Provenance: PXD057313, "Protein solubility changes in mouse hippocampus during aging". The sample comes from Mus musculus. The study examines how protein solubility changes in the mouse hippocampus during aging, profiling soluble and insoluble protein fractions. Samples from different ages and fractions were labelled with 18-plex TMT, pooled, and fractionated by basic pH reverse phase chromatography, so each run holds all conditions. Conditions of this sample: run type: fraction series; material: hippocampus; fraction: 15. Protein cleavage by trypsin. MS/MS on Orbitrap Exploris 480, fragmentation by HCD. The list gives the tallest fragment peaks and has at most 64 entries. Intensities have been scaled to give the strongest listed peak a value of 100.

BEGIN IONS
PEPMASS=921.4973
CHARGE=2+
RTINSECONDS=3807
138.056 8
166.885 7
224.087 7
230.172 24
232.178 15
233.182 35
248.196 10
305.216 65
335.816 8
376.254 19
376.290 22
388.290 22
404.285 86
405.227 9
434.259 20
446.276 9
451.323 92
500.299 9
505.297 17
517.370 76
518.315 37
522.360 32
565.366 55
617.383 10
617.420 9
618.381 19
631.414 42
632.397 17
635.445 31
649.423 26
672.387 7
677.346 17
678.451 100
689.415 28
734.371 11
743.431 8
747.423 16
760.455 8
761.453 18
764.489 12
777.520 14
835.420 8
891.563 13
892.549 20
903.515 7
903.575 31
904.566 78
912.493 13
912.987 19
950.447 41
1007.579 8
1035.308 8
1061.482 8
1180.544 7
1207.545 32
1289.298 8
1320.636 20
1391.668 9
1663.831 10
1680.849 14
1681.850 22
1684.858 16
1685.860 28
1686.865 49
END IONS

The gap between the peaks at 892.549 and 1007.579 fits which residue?
Difference 115.030, in line with aspartate (D) (residue mass 115.027).

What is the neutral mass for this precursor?
1840.980 Da [(m/z − 1.00728) × 2].

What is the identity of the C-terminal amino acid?
Lysine [K].

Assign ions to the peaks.
cleaved tag	305.216
b1	434.259
y1	451.323
y2	522.360
y3	635.445
b3	677.346
b4	734.371
y4	764.489
b5	835.420
y5	892.549
parent-H2O++	912.493
parent-NH3++	912.987
b6	950.447
y6	1007.579
b7-NH3	1061.482
b8	1207.545
b9	1320.636
b10	1391.668

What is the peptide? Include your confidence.
(tmtpro)-EENGTDQELAK(tmtpro) [firm]

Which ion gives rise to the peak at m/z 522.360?
m/z 522.360: y2, the last 2 residues (AK), charge 1+.

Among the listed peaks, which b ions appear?
b1, b3, b4, b5, b6, b8, b9 and b10.